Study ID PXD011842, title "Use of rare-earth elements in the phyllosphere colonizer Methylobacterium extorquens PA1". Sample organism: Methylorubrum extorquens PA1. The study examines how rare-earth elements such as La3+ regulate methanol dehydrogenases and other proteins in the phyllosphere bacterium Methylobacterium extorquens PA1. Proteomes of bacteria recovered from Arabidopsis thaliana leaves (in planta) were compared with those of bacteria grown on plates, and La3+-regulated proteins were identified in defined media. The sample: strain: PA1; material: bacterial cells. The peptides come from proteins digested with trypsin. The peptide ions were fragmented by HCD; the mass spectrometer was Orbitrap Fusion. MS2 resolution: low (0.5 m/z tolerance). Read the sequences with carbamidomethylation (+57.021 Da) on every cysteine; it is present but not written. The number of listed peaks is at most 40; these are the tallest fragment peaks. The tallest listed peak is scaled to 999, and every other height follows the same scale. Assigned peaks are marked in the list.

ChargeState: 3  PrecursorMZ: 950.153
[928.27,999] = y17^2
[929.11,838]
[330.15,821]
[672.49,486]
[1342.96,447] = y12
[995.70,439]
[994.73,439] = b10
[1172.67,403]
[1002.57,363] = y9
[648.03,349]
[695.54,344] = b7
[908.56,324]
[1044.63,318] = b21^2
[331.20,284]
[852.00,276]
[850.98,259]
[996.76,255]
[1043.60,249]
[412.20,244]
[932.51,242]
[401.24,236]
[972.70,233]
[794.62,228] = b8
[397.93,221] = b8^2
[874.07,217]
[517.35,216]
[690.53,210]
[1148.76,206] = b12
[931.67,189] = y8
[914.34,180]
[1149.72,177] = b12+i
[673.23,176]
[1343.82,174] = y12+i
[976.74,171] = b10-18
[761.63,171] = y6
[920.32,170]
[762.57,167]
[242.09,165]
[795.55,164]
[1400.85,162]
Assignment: ARAPDALVLSPGPCTPNEAGICLDVVR (confidence 90%)
Molecular formula: C121H202N36O39S2
Monoisotopic mass: 2847.4371 Da
Matched intensity: 36%
Bonds covered: 8 of 26
Precursor neutral mass: 2847.437 Da
Stretches of unproven order: A1-L7, L9-S10, P11-G12, P13-T15, P16-E18, G20-I21, C22-R27